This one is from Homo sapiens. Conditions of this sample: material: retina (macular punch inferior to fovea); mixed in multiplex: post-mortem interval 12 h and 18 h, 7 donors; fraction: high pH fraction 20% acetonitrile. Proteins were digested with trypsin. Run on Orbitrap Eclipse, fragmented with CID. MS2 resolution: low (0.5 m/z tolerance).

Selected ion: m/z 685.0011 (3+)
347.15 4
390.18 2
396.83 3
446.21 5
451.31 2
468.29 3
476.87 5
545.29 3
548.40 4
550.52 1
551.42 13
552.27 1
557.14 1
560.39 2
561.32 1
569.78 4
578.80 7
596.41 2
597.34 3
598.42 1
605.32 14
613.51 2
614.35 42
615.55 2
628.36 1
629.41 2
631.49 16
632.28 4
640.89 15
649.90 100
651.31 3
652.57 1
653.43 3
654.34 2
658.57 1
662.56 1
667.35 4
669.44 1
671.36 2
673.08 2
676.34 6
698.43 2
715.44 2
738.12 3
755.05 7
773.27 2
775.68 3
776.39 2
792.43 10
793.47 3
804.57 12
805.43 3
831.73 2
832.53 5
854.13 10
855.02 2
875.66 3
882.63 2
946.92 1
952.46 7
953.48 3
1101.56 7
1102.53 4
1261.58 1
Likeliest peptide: (+304.21)-AGDMIC(+57.02)PEC(+57.02)GLVVGDR (99%)
PTMs: a TMTpro tag on the N-terminus, carbamidomethylation on C6 and carbamidomethylation on C9; Monoisotopic mass: 2051.9763 Da; Precursor error: +2.5 ppm; Share of listed intensity explained: 29%; Cleavages seen: 6 of 15; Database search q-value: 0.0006; Organism: Homo sapiens; Measured neutral mass: 2051.981 Da; Stretches of unproven order: A1-D3, M4-I5, P7-L11, G14-R16
Explained peaks: y11(2+) 631.49, y10(2+) 551.42, b12(2+) 804.57, b5 792.43, b13(2+) 854.13, b11(2+) 755.05, y10 1101.56, b6 952.46, y4 446.21, y10 isotope 1102.53, y3 347.15, b3 548.40, b6 isotope 953.48, b5 isotope 793.47, y5 545.29, a4 651.31, y11 1261.58